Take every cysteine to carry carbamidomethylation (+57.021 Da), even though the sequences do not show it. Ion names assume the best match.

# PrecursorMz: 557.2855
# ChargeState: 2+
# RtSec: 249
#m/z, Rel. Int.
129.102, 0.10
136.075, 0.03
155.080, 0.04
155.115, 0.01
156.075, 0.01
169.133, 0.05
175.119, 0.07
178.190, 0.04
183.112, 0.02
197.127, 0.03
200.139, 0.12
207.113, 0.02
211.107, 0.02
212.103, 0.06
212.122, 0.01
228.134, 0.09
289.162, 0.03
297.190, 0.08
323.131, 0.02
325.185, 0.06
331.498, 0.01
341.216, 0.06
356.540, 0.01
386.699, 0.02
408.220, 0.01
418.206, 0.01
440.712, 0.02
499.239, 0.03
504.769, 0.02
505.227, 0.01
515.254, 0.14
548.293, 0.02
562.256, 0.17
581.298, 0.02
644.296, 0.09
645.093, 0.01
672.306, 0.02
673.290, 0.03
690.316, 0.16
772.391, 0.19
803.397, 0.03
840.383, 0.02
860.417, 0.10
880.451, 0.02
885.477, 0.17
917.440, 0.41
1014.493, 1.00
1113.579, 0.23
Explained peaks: 175.119 -> y1, 418.206 -> y3, 505.227 -> y4, 562.256 -> y5, 690.316 -> y6, 803.397 -> y7, 860.417 -> y8, 917.440 -> y9, 1014.493 -> y10, 197.127 -> b2, 672.306 -> y6-H2O, 673.290 -> y6-NH3, 499.239 -> y10-NH3 2+, 169.133 -> a2, 155.080 -> internal PG, 212.103 -> internal PGG, 228.134 -> internal GGL, 325.185 -> internal PGGL
Proposed sequence: VPGGLQGSQDR
Certainty: firm
Intensity explained: 60% | Bonds covered: 9 of 10 | Residues the ladder does not order: Q9-D10

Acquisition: The protease used was trypsin. Measurements were performed with Orbitrap Fusion Lumos as the instrument.